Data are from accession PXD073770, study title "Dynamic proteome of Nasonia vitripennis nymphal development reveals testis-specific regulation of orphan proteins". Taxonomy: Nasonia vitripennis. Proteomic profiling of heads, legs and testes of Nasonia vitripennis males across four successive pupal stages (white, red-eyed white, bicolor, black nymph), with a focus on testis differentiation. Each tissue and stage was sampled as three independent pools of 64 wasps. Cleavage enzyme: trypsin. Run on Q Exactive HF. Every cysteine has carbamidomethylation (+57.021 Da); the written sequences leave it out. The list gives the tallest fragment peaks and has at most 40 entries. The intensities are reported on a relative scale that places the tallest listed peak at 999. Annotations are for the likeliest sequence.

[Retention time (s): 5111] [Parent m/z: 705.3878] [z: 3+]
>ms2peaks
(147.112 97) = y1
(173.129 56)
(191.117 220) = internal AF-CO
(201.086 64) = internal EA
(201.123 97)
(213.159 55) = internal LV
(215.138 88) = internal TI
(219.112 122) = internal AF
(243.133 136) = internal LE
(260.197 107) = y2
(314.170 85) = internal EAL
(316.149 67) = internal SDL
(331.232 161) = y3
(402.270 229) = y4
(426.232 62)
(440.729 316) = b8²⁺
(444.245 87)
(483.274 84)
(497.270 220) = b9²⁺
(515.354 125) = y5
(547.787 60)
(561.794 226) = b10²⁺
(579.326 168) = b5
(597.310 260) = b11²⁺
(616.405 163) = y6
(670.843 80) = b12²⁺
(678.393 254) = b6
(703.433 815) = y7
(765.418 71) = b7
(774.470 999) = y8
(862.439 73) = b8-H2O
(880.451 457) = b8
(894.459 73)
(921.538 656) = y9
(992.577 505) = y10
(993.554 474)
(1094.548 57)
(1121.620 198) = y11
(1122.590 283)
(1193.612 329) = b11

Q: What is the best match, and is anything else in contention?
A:
1. KHEALVSDLEAFASTIAALK | 99%

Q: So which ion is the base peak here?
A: The signal at m/z 774.470 is annotated y8: the last 8 residues (ASTIAALK), charge 1+.

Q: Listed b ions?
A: b5, b6, b7, b8, b9, b10, b11 and b12.

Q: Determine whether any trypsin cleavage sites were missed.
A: Uncut after K1; total 1.

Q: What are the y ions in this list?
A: y1, y2, y3, y4, y5, y6, y7, y8, y9, y10 and y11.